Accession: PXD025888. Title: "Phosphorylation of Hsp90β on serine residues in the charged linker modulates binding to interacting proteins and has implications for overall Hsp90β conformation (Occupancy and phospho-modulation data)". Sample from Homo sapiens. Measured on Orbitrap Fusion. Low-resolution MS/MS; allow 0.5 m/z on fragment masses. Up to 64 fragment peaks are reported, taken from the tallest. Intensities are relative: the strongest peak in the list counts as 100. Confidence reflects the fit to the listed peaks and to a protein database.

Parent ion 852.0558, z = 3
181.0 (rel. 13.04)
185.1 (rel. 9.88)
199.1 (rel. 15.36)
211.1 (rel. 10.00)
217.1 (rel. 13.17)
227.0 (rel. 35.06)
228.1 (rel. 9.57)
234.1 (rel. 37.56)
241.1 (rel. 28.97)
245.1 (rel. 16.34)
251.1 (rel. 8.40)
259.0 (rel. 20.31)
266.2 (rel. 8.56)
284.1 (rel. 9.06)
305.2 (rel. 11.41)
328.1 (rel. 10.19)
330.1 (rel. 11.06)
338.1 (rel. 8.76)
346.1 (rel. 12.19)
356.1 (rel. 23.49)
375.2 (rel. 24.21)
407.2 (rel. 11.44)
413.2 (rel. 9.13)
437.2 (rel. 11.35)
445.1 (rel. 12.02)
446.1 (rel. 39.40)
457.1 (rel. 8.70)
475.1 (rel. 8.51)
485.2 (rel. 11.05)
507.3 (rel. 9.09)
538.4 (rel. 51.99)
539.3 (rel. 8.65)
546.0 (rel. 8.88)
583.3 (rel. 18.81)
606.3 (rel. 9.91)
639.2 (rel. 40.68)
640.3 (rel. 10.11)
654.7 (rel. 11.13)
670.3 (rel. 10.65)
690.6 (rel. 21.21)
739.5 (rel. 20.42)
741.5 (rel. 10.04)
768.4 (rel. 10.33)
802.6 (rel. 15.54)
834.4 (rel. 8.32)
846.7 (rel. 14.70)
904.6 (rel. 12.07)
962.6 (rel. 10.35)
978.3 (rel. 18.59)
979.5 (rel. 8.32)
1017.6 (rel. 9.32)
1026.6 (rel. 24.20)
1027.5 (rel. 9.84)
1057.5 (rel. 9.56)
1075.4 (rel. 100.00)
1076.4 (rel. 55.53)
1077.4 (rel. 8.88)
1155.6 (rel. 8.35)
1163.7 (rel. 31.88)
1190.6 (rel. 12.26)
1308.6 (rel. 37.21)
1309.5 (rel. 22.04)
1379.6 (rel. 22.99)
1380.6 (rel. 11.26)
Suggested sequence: EDEEEDDDVVAPK[Label:13C(6)15N(2)]PPIEPEEEK[Label:13C(6)15N(2)]
How sure: confident, 99%
Modifications: a heavy SILAC label on K13 and a heavy SILAC label on K22
Explained intensity: 55%
From protein: Cytoplasmic dynein 1 intermediate chain 2 (DYNC1I2, Q13409)
Observed mass: 2553.146 Da
Annotation:
  217.1 a2
  227.0 b2-H2O
  245.1 b2
  266.2 y2-H2O
  284.1 y2
  346.1 a3
  356.1 b3-H2O
  413.2 y3
  437.2 y11 3+
  475.1 a4
  538.4 y9 2+
  606.3 y10 2+
  639.2 y5
  640.3 y5 isotope
  654.7 y11 2+
  690.6 y12 2+
  768.4 y6
  904.6 y16 2+
  978.3 y8
  979.5 y8 isotope
  1026.6 y18 2+
  1057.5 y9-H2O
  1075.4 y9
  1076.4 y9 isotope
  1155.6 y20 2+
  1308.6 y11
  1309.5 y11 isotope
  1379.6 y12
  1380.6 y12 isotope